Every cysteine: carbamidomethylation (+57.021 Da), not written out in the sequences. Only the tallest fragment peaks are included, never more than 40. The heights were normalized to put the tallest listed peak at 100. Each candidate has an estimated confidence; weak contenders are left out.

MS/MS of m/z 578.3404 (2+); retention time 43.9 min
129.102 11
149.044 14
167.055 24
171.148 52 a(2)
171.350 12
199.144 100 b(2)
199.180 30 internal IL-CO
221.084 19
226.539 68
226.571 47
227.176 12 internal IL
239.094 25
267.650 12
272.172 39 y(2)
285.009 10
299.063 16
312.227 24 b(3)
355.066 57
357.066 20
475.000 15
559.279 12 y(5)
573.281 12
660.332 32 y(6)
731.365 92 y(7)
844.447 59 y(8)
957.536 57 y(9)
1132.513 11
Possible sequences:
* VVILATGTEPR - 0.99
Explained intensity: 58%
Bond coverage: 6 of 10
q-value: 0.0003
Measured neutral mass: 1154.666 Da
Order not shown by the fragments: G7-E9, P10-R11

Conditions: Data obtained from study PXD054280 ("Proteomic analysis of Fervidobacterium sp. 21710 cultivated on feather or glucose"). Proteins extracted by bead-beating, short SDS-PAGE migration, single band excised, cysteines alkylated, trypsin digestion; peptides analysed on Orbitrap Exploris 480 in data-dependent mode; spectral counting. Experimental condition: organism: Fervidobacterium sp; strain: DSM 21710; genome: CP126500. The protein sample was treated with trypsin for digestion. Spectrometer: Orbitrap Exploris 480.